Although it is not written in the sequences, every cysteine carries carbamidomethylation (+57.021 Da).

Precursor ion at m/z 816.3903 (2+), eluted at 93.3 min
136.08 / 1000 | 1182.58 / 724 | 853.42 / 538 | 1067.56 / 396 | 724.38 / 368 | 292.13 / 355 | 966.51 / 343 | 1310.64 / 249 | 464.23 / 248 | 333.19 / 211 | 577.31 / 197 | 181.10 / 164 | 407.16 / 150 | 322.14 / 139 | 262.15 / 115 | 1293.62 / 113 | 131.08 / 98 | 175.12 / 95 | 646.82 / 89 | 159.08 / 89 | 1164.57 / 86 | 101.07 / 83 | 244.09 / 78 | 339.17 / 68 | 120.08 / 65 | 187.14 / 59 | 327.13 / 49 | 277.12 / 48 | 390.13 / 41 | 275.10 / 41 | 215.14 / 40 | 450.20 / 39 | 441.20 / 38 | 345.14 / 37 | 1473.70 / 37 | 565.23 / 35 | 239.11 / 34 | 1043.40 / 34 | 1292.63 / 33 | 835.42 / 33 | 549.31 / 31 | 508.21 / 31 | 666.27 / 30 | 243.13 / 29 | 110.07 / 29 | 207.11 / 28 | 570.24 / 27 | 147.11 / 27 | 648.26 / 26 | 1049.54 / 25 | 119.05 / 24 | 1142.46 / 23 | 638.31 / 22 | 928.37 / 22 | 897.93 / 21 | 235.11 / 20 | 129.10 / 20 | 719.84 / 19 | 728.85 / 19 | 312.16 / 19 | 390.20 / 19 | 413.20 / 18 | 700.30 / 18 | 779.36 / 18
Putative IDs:
1. SAYQDTLEFLMASR: 0.99
Monoisotopic mass: 1630.7661 Da
Share of listed intensity explained: 90%
Species: Homo sapiens
Observed mass: 1630.766 Da
Residues the ladder does not order: S1-A2
Peak identities:
- immonium Q, 101.07
- immonium F, 120.08
- a2, 131.08
- immonium Y, 136.08
- b2, 159.08
- y1, 175.12
- internal-TL-CO, 187.14
- internal-AY-CO, 207.11
- internal-TL, 215.14
- internal-AY, 235.11
- internal-LE, 243.13
- internal-QD, 244.09
- y2, 262.15
- internal-EF, 277.12
- internal-YQ, 292.13
- b3, 322.14
- internal-QDT-H2O, 327.13
- y3, 333.19
- internal-QDT, 345.14
- internal-LEF, 390.20
- internal-YQD, 407.16
- b4, 450.20
- y4, 464.23
- internal-YQDT, 508.21
- b5, 565.23
- y5, 577.31
- y11-H2O++, 646.82
- b6-H2O, 648.26
- b6, 666.27
- y6, 724.38
- y12-NH3++, 728.85
- b7, 779.36
- y7-H2O, 835.42
- y7, 853.42
- y8, 966.51
- y9-H2O, 1049.54
- y9, 1067.56
- y10-H2O, 1164.57
- y10, 1182.58
- y11-H2O, 1292.63
- y11-NH3, 1293.62
- y11, 1310.64
- y12, 1473.70

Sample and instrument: Organism of origin: Homo sapiens. Conditions of this sample: material: kidney tissue; method: LC-MS/MS, Q Exactive HF. The peptide ions were fragmented by HCD.